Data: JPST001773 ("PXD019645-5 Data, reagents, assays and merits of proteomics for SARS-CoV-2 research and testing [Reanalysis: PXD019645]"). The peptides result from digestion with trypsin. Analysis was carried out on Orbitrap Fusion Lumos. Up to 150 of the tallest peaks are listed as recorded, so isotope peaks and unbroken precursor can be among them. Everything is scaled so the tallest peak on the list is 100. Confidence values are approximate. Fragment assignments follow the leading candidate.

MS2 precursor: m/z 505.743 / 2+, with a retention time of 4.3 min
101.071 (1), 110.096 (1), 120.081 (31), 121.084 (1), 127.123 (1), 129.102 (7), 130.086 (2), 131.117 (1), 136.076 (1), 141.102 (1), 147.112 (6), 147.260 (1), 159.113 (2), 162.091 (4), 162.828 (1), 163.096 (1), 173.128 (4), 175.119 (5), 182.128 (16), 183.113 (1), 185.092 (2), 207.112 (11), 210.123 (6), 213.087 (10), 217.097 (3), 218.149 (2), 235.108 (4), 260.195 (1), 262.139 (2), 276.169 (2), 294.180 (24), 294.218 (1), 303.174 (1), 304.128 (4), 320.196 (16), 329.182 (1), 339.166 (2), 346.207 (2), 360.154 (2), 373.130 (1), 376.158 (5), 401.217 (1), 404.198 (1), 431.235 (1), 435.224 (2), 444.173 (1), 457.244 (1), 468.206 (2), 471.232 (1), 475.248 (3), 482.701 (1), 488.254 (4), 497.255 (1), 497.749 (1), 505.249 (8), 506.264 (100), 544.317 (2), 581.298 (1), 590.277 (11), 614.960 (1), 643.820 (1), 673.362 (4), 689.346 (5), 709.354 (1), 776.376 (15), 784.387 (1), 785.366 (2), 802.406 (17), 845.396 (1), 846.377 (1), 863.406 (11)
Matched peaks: 101.071 [immonium Q]; 120.081 [immonium F]; 121.084 [immonium F isotope]; 129.102 [y1-H2O]; 130.086 [y1-NH3]; 147.112 [y1]; 207.112 [a2]; 217.097 [b2-H2O]; 218.149 [y2]; 235.108 [b2]; 304.128 [b3-H2O]; 329.182 [y3-NH3]; 346.207 [y3]; 444.173 [int DEQA]; 457.244 [y4-H2O]; 475.248 [y4]; 590.277 [y5]; 689.346 [y6]; 776.376 [y7]; 845.396 [y8-H2O]; 863.406 [y8]
Peptide candidates: {"FSSVDEQAK": "confident"}
Modified residues: none
Molecular formula: C43H67N11O17
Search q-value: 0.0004
Order not fixed by the main ion series: none